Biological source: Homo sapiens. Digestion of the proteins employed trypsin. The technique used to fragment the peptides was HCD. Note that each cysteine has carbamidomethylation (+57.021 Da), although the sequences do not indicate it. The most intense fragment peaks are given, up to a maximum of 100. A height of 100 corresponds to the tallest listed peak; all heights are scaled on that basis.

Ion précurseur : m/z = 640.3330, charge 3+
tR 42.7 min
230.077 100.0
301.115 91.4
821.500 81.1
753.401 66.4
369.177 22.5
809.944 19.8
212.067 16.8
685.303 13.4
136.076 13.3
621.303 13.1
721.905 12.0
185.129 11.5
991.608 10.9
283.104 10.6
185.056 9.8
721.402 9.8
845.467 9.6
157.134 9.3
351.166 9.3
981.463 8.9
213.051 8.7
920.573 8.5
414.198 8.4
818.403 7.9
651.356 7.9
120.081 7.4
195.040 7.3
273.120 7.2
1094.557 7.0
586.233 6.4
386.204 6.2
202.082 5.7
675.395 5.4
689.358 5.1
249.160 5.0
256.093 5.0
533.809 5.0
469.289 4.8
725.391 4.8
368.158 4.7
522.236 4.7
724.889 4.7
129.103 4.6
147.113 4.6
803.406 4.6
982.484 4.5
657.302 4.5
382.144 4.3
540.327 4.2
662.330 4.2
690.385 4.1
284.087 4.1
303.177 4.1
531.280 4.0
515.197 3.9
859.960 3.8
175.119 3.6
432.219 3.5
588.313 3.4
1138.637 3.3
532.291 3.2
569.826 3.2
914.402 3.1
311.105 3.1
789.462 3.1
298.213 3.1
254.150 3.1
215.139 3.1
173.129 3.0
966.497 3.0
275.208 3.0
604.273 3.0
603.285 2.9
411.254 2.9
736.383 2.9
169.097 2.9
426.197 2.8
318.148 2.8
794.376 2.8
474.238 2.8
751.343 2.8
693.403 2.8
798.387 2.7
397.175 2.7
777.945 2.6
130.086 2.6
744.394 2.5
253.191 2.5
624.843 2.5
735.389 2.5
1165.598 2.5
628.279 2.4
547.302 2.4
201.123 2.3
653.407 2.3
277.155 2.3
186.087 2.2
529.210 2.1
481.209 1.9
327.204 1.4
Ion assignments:
ion	m/z
y1+ +K	147.11
y2+ +K	275.21
y4+ +GH	469.29
y5+ +A	540.33
y6+ +L	653.41
y8+ +PA	821.50
y8++	411.25
y9+ +V	920.57
y10+ +A	991.61
y11+ +M[Oxidation]	1138.64
y11++	569.83
y12++ +Y	651.36
y13++ +F	724.89
y14++ +G	753.40
y15++ +I	809.94
y16++ +A	845.47
b2+ +DN	230.08
b3+ +A	301.12
b4+ +I	414.20
y1-H2O+	129.10
y1-NH3+	130.09
y14-CH4SO++	721.40
y15-CH4SO++	777.95
b2-H2O+	212.07
b2-NH3+	213.05
b3-H2O+	283.10
b3-NH3+	284.09
b4-NH3+	397.18
a2+	202.08
a3+	273.12
a4+	386.20
int AI-CO	157.13
int PA	169.10
int AI	185.13
int NA	186.09
int YM[Oxidation]	311.11
int M[Oxidation]AV	318.15
int GFY	368.16
int YM[Oxidation]A	382.14
int YM[Oxidation]AV	481.21
int GFYM[Oxidation]	515.20
int FYM[Oxidation]A	529.21
int PALAGH	547.30
immonium F	120.08
immonium Y	136.08
y14-CH4SO++ M+1	721.91
y13++ M+1	725.39
Potential peptides:
1. DNAIGFYM[Oxidation]AVPALAGHKK, probability 99%
Modifications: oxidation on M8 | Calculated monoisotopic mass: 1917.9771 Da | Protein match: Epidermal growth factor-like protein 6 (EGFL6, Q8IUX8) | Species: Homo sapiens | Measured neutral mass: 1917.977 Da | Stretches of unproven order: D1-N2, P11-A12, G15-H16